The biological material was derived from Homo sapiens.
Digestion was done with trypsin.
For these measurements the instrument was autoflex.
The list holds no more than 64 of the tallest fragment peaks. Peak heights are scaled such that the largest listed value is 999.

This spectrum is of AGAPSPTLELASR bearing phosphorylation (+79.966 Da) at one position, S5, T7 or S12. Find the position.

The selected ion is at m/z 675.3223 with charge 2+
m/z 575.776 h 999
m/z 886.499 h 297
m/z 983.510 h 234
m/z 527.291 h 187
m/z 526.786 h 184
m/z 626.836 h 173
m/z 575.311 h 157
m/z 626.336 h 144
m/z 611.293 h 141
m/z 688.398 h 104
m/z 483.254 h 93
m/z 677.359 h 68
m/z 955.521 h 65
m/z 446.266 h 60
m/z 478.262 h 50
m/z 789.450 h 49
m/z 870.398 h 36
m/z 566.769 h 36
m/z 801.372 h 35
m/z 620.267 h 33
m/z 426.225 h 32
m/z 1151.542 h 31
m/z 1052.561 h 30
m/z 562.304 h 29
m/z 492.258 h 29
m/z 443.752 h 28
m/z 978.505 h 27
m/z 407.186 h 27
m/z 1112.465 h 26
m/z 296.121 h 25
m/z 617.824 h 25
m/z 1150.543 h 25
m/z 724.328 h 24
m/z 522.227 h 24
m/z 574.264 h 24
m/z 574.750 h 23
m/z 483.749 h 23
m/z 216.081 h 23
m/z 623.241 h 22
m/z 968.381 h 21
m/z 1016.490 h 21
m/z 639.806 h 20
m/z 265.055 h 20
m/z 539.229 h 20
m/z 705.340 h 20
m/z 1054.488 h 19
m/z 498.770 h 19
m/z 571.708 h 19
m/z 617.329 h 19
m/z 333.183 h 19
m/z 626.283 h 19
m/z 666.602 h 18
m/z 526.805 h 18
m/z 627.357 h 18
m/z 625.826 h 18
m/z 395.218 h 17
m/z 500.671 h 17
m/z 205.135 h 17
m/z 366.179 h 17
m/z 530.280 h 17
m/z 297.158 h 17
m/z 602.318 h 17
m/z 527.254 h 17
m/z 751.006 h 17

The site of modification is S5; the peptide is AGAPS[Phospho]PTLELASR. Localization to S5 is in line with y(8)++ at 443.752, y(7) at 789.450 and y(8) at 886.499; localization to T7 is not. When tested against y(5) at 575.311, y(6) at 688.398 and y(8) at 886.499, the placement at S5 holds and the placement at S12 does not.

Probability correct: 99%
Peak identities:
575.776 → y(10)++
886.499 → y(8)
527.291 → y(10)-H3PO4++ M+1
526.786 → y(10)-H3PO4++
626.836 → parent-H3PO4++ M+1
575.311 → y(5)
626.336 → parent-H3PO4++
611.293 → y(11)++
688.398 → y(6)
677.359 → b(8)-H3PO4
955.521 → y(9)-H3PO4
446.266 → y(4)
478.262 → y(9)-H3PO4++
789.450 → y(7)
566.769 → y(10)-H2O++
1151.542 → y(10) M+1
1052.561 → y(10)-H3PO4
562.304 → y(11)-H3PO4++
443.752 → y(8)++
1150.543 → y(10)
639.806 → y(12)++
333.183 → y(3)
366.179 → b(5)-H3PO4
297.158 → b(4)
527.254 → y(9)++